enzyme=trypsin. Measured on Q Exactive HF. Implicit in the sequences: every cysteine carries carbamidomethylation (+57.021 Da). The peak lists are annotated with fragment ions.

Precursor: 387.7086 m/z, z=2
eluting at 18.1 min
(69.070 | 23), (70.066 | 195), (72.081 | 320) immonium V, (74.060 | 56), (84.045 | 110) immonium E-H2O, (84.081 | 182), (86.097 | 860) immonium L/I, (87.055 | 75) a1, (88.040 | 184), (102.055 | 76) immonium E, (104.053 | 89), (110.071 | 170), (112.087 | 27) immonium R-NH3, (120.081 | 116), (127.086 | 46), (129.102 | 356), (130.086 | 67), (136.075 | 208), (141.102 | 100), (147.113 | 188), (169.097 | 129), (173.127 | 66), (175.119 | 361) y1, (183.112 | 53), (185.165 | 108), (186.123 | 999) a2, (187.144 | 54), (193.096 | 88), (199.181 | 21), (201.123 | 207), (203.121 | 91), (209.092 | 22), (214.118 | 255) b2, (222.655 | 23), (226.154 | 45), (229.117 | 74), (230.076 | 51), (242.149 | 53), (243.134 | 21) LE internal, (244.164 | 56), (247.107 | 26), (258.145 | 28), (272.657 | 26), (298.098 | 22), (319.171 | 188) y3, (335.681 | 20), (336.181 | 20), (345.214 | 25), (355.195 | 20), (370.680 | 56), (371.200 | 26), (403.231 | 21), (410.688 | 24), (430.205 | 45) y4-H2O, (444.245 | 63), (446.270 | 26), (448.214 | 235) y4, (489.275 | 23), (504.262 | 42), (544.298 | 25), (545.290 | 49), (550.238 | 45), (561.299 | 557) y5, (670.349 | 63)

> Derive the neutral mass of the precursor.
First m/z − 1.00728, then × 2: 773.403 Da.

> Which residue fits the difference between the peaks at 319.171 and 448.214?
Observed 129.043, residue mass 129.043, matched to glutamate (E).

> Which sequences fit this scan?
NVLEGSR, good, 95%

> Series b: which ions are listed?
b2.